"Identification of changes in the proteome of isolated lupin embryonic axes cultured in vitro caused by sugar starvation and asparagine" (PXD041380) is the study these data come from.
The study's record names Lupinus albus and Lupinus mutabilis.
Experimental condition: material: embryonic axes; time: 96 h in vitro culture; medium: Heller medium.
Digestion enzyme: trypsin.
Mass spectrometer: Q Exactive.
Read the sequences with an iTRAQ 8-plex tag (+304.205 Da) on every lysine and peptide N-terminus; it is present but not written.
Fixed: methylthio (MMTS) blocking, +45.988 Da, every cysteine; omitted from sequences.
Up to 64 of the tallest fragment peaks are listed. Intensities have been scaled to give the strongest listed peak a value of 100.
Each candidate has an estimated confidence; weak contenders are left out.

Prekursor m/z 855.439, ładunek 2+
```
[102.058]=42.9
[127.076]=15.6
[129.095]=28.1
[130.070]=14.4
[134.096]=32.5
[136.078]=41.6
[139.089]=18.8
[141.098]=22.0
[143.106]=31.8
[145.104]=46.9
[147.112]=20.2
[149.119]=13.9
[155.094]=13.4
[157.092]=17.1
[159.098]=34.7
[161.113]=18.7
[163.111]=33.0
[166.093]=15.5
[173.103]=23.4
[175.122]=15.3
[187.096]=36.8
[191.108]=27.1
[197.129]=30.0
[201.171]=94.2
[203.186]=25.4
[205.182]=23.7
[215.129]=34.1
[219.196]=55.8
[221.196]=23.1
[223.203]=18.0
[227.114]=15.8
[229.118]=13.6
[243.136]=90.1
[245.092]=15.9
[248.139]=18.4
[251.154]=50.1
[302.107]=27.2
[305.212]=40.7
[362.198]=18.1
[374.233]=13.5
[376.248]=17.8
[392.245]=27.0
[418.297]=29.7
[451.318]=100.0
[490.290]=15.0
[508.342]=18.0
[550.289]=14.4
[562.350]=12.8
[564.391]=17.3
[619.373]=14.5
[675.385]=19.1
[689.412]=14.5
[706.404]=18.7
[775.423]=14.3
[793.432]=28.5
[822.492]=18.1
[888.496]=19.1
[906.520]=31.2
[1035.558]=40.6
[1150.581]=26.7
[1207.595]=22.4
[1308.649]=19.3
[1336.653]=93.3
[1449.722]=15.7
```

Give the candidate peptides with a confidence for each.
SIGGSSLEDGEIEL
Confidence: 99%

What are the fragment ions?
{"243.136": "y2-H2O", "305.212": "tag ion", "374.233": "y3", "392.245": "b1", "562.350": "b3", "619.373": "b4", "706.404": "b5", "775.423": "b6-H2O", "793.432": "b6", "888.496": "b7-H2O", "906.520": "b7", "1035.558": "b8", "1150.581": "b9", "1207.595": "b10", "1336.653": "b11", "1449.722": "b12"}

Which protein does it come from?
Alpha-mannosidase (Lalb_Chr24g0403181, A0A6A4N9A2, Lupinus albus), residues 796 to 809 (not unique: other genes encoding it, 1).